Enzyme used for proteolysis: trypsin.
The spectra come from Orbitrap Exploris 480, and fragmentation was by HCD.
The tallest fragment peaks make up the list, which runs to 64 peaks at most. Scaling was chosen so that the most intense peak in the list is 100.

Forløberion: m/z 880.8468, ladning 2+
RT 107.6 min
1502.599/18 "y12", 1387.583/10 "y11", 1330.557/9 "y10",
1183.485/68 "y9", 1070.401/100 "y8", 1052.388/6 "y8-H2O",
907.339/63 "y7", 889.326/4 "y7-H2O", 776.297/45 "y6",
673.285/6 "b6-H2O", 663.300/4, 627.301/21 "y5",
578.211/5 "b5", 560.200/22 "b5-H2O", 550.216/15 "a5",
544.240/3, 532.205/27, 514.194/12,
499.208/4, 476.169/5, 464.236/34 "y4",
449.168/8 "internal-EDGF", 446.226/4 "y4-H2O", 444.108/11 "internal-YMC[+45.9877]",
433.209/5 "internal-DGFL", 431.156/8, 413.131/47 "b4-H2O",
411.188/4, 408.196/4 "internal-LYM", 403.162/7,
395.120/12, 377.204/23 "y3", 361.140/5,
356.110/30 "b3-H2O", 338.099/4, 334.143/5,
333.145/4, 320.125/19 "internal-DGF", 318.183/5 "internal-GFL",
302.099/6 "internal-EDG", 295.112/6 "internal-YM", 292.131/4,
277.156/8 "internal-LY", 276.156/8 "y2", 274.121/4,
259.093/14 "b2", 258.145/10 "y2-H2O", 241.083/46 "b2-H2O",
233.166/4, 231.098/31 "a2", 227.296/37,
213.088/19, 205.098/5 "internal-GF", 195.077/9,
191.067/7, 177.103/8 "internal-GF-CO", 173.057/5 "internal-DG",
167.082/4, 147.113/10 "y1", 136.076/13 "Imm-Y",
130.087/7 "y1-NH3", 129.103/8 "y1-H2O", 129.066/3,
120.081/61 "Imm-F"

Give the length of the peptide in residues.
Residue count: 14.

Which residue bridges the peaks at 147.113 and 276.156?
Measured gap 129.043 versus residue mass 129.043: a match to glutamate (E).

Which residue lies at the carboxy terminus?
Lysine, K.

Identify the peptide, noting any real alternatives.
EEDGFLYMC[+45.9877]YSTEK, 99%

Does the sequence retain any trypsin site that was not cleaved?
None were missed.

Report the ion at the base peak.
The ion at m/z 1070.401 is y8, corresponding to the last 8 residues (YMCYSTEK), charge 1+.

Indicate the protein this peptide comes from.
Autophagy-related protein 8h (ATG8H, Q8S925), residues 103 to 116; the same sequence is also encoded elsewhere (other genes: 1).

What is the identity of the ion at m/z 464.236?
That peak, m/z 464.236, is y4: the last 4 residues (STEK), charge 1+.